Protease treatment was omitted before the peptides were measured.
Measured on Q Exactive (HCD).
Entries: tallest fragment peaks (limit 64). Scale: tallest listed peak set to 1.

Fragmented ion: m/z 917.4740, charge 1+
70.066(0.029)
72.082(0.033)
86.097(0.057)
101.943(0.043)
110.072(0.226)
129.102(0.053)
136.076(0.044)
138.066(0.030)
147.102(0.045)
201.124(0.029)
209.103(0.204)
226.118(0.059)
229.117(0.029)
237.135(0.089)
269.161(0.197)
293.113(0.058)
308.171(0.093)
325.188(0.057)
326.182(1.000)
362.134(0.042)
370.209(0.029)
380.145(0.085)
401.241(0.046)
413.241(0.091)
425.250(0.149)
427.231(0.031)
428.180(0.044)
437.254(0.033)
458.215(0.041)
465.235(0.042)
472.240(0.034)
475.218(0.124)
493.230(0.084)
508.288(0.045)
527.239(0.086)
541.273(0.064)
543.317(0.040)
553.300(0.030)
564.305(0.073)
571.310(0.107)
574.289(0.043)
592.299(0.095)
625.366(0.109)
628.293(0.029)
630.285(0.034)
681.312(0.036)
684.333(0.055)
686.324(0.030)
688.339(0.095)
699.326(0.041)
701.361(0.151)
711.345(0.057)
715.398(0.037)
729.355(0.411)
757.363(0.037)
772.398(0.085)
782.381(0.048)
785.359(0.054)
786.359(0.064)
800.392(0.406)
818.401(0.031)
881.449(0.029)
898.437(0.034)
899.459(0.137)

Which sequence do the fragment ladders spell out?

Neutral mass 916.467 Da (precursor m/z 917.4740, 1+).

y ions read from the C-terminal end; the starting point is water plus a proton (19.018):
y 326.182: +307.164 = unidentified residues
y 425.250: +99.068 = V
y 625.366: +200.116 = possibly L/I + S, or T + V
From the final y ion to the full peptide (MH+): 292.11 = possibly E + Y

We read the b series from the N-terminus, starting from a proton (1.007):
b2 293.113: +292.106 = possibly E + Y
b3 380.145: +87.032 = S
b4 493.230: +113.085 = L/I
b5 592.299: +99.069 = V
b6 729.355: +137.056 = H
b7 800.392: +71.037 = A
End of the b ladder to MH+ - H2O: 99.07 = V

Sequence with mass gaps: (292.106 Da)SLVHAV. L is written for L/I.

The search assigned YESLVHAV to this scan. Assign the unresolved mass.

YE weighs 292.106, for the gap of 292.106.
The peptide's calculated mass is 916.465 Da.

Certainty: confident, 99%
Explained peaks: y3+ = 326.182; b6+ = 729.355; b7+ = 800.392; H immonium = 110.072; int(HA) = 209.103; a6+ = 701.361; y4+ = 425.250; precursor-H2O+ = 899.459; b4-H2O+ = 475.218; y6+ = 625.366; b5+ = 592.299; y3-H2O+ = 308.171; int(VH) = 237.135; a7+ = 772.398; b3+ = 380.145; b4+ = 493.230; a5+ = 564.305; b2+ = 293.113; L/I immonium = 86.097; b6-H2O+ = 711.345; b7-H2O+ = 782.381; Y immonium = 136.076; b5-H2O+ = 574.289; a4+ = 465.235; V immonium = 72.082; int(SL) = 201.124